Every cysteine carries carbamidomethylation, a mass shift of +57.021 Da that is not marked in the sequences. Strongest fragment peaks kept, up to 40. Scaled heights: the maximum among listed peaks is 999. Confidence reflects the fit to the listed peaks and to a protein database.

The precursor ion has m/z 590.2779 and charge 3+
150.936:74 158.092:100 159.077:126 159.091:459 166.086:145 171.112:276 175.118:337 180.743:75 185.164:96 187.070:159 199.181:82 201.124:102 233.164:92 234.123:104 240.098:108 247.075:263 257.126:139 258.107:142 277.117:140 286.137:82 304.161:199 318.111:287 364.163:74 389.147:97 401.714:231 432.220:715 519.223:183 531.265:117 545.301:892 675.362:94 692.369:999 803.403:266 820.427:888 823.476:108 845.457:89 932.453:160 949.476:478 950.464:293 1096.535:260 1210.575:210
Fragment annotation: y1 +R 175.12, y2 +E 304.16, y3 +Q 432.22, y4 +L 545.30, y5 +F 692.37, y6 +Q 820.43, y7 +E 949.48, y8 +F 1096.54, y9 +N 1210.58, b2 +GI 171.11, y1-NH3 158.09, y6-NH3 803.40, y6-H2O^2+ 401.71, y7-NH3 932.45, internal DA-CO 159.08, internal DA 187.07, internal EQ-H2O 240.10, internal MD 247.08, internal EQ 258.11, internal FE 277.12, internal MDA 318.11, internal MDAA 389.15
Potential peptides:
- GIMDAANFEQFLQER, probability 0.99
Formula: C77H117N21O25S
Calculated monoisotopic mass: 1767.8250 Da
Precursor error: -7.4 ppm
Explained intensity: 75%
Backbone bonds with an ion: 10 of 14
Measured neutral mass: 1767.812 Da
Specificity: one end was not made by the enzyme
Order taken from the database: G1-I2, M3-A6

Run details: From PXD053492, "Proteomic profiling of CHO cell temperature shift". The sample analysed here came from Cricetulus griseus. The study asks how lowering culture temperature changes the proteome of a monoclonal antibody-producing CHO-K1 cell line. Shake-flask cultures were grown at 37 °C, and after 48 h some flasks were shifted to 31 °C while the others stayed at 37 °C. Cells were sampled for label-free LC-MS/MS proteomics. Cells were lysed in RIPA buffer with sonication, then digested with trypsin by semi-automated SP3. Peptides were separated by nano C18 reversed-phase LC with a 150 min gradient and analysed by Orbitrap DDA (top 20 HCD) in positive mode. The sample: strain: CHO-K1 (monoclonal antibody producing); material: cells; medium: SFM-II; treatment: temperature shift to 31 °C. Proteins were cut into peptides with trypsin. Spectra were recorded on Orbitrap Eclipse using HCD fragmentation.